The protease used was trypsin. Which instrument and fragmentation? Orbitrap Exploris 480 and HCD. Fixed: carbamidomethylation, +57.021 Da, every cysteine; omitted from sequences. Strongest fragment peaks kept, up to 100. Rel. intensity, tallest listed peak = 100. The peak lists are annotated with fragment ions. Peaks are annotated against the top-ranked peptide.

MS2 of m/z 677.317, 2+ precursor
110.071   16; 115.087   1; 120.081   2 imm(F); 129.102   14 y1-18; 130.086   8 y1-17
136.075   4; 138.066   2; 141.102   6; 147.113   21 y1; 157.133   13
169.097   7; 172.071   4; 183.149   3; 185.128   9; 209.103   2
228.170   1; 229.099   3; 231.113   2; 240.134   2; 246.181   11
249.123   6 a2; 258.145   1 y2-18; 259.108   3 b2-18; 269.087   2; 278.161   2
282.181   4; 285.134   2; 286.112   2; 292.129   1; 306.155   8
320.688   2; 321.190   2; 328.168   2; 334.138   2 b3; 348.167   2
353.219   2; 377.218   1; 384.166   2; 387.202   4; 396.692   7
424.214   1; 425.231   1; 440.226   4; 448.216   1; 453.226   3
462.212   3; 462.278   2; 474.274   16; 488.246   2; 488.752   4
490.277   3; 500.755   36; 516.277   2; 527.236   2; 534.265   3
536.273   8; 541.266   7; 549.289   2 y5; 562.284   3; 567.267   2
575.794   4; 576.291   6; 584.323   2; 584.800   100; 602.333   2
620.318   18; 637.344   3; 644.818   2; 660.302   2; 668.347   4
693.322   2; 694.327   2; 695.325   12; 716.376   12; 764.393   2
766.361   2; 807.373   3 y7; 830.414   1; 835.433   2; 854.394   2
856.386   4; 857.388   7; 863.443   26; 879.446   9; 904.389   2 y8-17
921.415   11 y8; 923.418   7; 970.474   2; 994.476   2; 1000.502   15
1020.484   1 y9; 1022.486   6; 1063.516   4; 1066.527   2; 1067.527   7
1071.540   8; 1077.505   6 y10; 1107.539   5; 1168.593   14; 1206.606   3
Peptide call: EFGVNEESSVEK
Match confidence: probable, 90%
Mods: none | Intensity explained: 13% | Observed mass: 1352.619 Da
Probably mixed in: LAPAHFNQPMVK [z=2] - b2 185.128, y2 246.181, b3 282.181, b4 353.219, y4 474.274, b5 490.277, y5 602.333, b6 637.344, y6 716.376, y7 863.443, b8 879.446, y8 1000.502, y9 1071.540, b10 1107.539, y10 1168.593, b11 1206.606